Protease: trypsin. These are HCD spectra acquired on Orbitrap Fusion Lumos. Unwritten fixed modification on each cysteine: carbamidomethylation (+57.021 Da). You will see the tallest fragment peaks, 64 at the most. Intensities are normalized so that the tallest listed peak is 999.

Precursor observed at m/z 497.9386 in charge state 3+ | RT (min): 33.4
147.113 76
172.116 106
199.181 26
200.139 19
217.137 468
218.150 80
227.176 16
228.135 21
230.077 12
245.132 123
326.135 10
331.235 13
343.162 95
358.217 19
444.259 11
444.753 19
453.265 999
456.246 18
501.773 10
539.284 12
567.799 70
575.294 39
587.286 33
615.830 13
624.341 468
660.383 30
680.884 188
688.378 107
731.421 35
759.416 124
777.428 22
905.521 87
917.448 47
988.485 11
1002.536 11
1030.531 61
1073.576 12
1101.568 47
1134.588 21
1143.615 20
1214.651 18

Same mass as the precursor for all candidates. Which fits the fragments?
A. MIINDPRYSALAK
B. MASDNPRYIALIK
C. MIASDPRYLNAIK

Choose A, MIINDPRYSALAK.

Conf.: 99%
Peak annotations: y1 = 147.113, int II-CO = 199.181, y2-H2O = 200.139, a2 = 217.137, y2 = 218.150, int II = 227.176, int IN = 228.135, int ND = 230.077, b2 = 245.132, y3 = 331.235, int IND = 343.162, b3 = 358.217, y8-H2O++ = 444.259, y8-NH3++ = 444.753, y8++ = 453.265, int IIND = 456.246, y9-H2O++ = 501.773, y10++ = 567.799, int PRYSA = 575.294, b5 = 587.286, y11-NH3++ = 615.830, y11++ = 624.341, y12++ = 680.884, int PRYSAL = 688.378, y8 = 905.521, y9-H2O = 1002.536, y10 = 1134.588